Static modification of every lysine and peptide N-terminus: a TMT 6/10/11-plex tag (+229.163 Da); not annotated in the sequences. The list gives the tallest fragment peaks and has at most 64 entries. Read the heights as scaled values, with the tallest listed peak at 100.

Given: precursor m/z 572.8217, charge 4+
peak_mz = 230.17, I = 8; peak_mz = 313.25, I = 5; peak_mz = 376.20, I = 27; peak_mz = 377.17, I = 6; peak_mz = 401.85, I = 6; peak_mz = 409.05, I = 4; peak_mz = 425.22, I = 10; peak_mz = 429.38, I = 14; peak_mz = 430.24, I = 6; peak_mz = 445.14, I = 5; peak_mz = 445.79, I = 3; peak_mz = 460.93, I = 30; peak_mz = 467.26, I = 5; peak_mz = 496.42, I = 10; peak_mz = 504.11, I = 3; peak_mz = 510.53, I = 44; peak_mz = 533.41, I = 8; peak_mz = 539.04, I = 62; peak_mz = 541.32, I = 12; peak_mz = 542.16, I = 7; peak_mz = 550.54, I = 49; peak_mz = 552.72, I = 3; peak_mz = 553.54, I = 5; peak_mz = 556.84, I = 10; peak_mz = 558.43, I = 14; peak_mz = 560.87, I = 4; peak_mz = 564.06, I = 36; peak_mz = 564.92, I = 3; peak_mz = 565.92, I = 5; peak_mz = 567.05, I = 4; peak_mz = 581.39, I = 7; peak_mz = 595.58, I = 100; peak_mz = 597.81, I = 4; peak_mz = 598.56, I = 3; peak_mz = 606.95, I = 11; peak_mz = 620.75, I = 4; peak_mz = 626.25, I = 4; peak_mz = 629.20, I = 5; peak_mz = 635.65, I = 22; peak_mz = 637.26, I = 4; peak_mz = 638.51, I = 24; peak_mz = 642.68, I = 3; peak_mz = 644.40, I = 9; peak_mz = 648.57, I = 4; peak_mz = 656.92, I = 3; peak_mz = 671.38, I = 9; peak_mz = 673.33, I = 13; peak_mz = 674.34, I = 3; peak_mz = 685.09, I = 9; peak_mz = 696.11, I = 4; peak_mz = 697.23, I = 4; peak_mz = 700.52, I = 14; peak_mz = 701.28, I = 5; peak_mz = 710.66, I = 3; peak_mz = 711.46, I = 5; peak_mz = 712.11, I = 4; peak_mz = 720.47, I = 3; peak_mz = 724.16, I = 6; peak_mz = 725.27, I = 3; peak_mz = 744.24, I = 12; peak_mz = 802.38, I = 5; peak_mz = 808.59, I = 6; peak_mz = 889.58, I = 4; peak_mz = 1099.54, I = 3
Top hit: HVSPAGAAVGIPLSEDE(-h2o)AK
Estimated confidence: 65%
Also possible: HVSPAGAAVGIPLSED(-h2o)EAK, 15%
Precursor neutral mass: 2287.258 Da
Ion assignments, taking the likeliest candidate:
peak_mz = 230.17, I = 8, id = n/a; peak_mz = 313.25, I = 5, id = n/a; peak_mz = 376.20, I = 27, id = y1; peak_mz = 377.17, I = 6, id = y1 M+1; peak_mz = 401.85, I = 6, id = n/a; peak_mz = 409.05, I = 4, id = n/a; peak_mz = 425.22, I = 10, id = b7++; peak_mz = 429.38, I = 14, id = y2-H2O; peak_mz = 430.24, I = 6, id = n/a; peak_mz = 445.14, I = 5, id = n/a; peak_mz = 445.79, I = 3, id = n/a; peak_mz = 460.93, I = 30, id = b8++; peak_mz = 467.26, I = 5, id = n/a; peak_mz = 496.42, I = 10, id = n/a; peak_mz = 504.11, I = 3, id = n/a; peak_mz = 510.53, I = 44, id = b9++; peak_mz = 533.41, I = 8, id = n/a; peak_mz = 539.04, I = 62, id = b10++; peak_mz = 541.32, I = 12, id = y3-NH3; peak_mz = 542.16, I = 7, id = n/a; peak_mz = 550.54, I = 49, id = y8++; peak_mz = 552.72, I = 3, id = n/a; peak_mz = 553.54, I = 5, id = n/a; peak_mz = 556.84, I = 10, id = n/a; peak_mz = 558.43, I = 14, id = y3; peak_mz = 560.87, I = 4, id = n/a; peak_mz = 564.06, I = 36, id = n/a; peak_mz = 564.92, I = 3, id = n/a; peak_mz = 565.92, I = 5, id = n/a; peak_mz = 567.05, I = 4, id = n/a; peak_mz = 581.39, I = 7, id = n/a; peak_mz = 595.58, I = 100, id = b11++; peak_mz = 597.81, I = 4, id = n/a; peak_mz = 598.56, I = 3, id = n/a; peak_mz = 606.95, I = 11, id = y9++; peak_mz = 620.75, I = 4, id = n/a; peak_mz = 626.25, I = 4, id = n/a; peak_mz = 629.20, I = 5, id = n/a; peak_mz = 635.65, I = 22, id = y10++; peak_mz = 637.26, I = 4, id = n/a; peak_mz = 638.51, I = 24, id = n/a; peak_mz = 642.68, I = 3, id = n/a; peak_mz = 644.40, I = 9, id = n/a; peak_mz = 648.57, I = 4, id = n/a; peak_mz = 656.92, I = 3, id = n/a; peak_mz = 671.38, I = 9, id = n/a; peak_mz = 673.33, I = 13, id = y4; peak_mz = 674.34, I = 3, id = y4 M+1; peak_mz = 685.09, I = 9, id = y11++; peak_mz = 696.11, I = 4, id = n/a; peak_mz = 697.23, I = 4, id = n/a; peak_mz = 700.52, I = 14, id = b13++; peak_mz = 701.28, I = 5, id = n/a; peak_mz = 710.66, I = 3, id = n/a; peak_mz = 711.46, I = 5, id = n/a; peak_mz = 712.11, I = 4, id = n/a; peak_mz = 720.47, I = 3, id = y12++; peak_mz = 724.16, I = 6, id = n/a; peak_mz = 725.27, I = 3, id = n/a; peak_mz = 744.24, I = 12, id = b14++; peak_mz = 802.38, I = 5, id = y5; peak_mz = 808.59, I = 6, id = b15++; peak_mz = 889.58, I = 4, id = y6; peak_mz = 1099.54, I = 3, id = y8

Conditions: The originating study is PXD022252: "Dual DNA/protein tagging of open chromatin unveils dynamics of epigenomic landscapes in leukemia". Organism of origin: Homo sapiens. Recorded for this sample: material: nuclear lysate; extract: streptavidin enrichment of biotin-tagged chromatin proteins. Proteins were cut into peptides with trypsin. Instrument: LTQ Orbitrap; fragmentation: CID. The fragment scans are low resolution (about ±0.5 m/z).